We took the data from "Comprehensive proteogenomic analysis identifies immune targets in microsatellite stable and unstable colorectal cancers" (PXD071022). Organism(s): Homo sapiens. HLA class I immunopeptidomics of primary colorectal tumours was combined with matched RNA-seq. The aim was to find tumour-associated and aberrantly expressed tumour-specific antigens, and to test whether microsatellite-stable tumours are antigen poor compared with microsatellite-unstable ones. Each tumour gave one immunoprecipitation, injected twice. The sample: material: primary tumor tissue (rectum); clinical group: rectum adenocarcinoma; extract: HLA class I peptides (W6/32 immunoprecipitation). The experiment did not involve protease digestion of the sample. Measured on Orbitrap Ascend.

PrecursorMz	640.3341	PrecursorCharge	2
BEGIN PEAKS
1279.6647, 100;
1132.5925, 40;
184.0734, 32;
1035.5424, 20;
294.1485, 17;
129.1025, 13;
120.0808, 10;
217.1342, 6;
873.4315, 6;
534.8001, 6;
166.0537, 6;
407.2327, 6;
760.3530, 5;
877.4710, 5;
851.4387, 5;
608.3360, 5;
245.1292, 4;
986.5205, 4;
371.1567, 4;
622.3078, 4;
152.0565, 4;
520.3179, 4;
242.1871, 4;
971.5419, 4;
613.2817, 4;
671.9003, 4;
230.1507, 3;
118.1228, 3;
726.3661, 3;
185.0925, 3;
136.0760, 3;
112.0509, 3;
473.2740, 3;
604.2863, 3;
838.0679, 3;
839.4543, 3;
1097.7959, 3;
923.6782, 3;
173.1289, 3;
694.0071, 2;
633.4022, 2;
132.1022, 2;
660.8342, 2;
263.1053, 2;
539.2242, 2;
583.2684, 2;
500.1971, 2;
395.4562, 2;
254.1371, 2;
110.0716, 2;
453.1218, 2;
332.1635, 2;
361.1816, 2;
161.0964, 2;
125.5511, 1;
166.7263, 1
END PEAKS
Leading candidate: FPSADEIIIKM(ox), confident, 99%
Modifications: oxidation on M11 | Formula: C58H94N12O18S | Error: +0.5 ppm | Backbone bonds with an ion: 9 of 10
Peak annotations:
- 166.0537: y1
- 294.1485: y2
- 407.2327: y3
- 520.3179: y4
- 633.4022: y5
- 877.4710: y7
- 1035.5424: y9
- 1132.5925: y10
- 245.1292: b2
- 332.1635: b3
- 760.3530: b7
- 873.4315: b8
- 986.5205: b9
- 230.1507: y2-CH4SO
- 971.5419: y9-CH4SO
- 217.1342: a2
- 608.3360: p-CH4SO 2+
- 1279.6647: p
- 371.1567: PSAD internal
- 500.1971: PSADE internal
- 613.2817: PSADEI internal
- 120.0808: imm(F)